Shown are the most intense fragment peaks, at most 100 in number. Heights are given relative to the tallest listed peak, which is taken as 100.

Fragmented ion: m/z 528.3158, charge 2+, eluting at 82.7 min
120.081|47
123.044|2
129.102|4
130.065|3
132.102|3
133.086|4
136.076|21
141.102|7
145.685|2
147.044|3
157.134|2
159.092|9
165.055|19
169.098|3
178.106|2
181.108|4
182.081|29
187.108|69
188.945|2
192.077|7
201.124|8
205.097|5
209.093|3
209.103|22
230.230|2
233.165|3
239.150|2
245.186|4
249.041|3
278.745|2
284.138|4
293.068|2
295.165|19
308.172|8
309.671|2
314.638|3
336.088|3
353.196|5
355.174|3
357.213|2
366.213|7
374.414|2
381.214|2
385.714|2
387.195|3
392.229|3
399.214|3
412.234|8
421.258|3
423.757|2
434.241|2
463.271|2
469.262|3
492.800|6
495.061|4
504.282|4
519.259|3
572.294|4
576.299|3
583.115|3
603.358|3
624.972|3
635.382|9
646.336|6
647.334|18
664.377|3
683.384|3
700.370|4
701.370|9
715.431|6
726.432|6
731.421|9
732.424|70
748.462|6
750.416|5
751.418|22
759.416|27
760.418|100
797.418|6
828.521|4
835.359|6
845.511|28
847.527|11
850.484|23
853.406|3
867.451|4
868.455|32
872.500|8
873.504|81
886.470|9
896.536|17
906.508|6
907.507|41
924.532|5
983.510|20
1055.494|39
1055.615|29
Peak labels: 132.102 y1, 245.186 y2, 635.382 y5, 748.462 y6, 847.527 y7, 492.800 y8(2+), 209.103 b2, 308.172 b3, 421.258 b4, 664.377 b6, 924.532 b8, 907.507 b8-NH3, 181.108 a2, 896.536 a8, 120.081 Imm-F
Peptide call: AHVIDKFLL
Probability: 0.99
Mods: none | Molecular formula: C51H82N12O12 | Theoretical neutral mass: 1054.6175 Da | Matched intensity: 17% | Bond coverage: 7 of 8 | Protein match: N-acylglucosamine 2-epimerase (RENBP, P51606) | Taxon: Homo sapiens
Looks chimeric with: FGVDRAILY (2+), giving 182.081 y1, 205.097 b2, 295.165 y2, 646.336 b6, 750.416 y6, 759.416 b7, 872.500 b8, 906.508 y8

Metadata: The origin of the sample is Homo sapiens. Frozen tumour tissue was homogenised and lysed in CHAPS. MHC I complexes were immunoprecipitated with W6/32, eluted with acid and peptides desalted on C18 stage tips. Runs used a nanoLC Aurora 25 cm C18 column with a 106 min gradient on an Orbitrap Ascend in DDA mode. No enzymatic digestion preceded the measurement of these peptides. The spectra were recorded on Orbitrap Ascend.